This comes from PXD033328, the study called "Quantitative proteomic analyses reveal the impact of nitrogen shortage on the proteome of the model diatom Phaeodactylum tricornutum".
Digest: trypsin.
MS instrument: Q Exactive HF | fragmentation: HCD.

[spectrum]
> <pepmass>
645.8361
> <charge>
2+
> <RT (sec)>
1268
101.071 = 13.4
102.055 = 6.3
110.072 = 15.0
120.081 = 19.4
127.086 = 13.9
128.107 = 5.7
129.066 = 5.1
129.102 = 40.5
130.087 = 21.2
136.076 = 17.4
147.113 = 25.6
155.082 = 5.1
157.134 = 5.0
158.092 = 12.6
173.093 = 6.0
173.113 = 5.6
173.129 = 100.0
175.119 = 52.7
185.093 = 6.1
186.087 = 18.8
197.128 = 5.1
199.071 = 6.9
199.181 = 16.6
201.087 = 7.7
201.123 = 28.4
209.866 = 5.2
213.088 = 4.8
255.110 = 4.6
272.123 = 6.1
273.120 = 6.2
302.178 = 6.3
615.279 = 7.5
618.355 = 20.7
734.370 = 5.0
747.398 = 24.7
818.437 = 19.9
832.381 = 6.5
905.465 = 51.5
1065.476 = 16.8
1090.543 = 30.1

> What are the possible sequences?
SIGQSAESTAAIR
Estimated confidence: 0.99
Not ruled out: none

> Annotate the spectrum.
175.12: y1, 618.36: y6, 747.40: y7, 818.44: y8, 905.47: y9, 1090.54: y11, 201.12: b2, 158.09: y1-NH3, 173.13: a2, 155.08: int TA-H2O, 173.09: int TA, 186.09: int GQ, 201.09: int AE, 255.11: int GQS-H2O, 273.12: int GQS, 101.07: Imm-Q, 102.06: Imm-E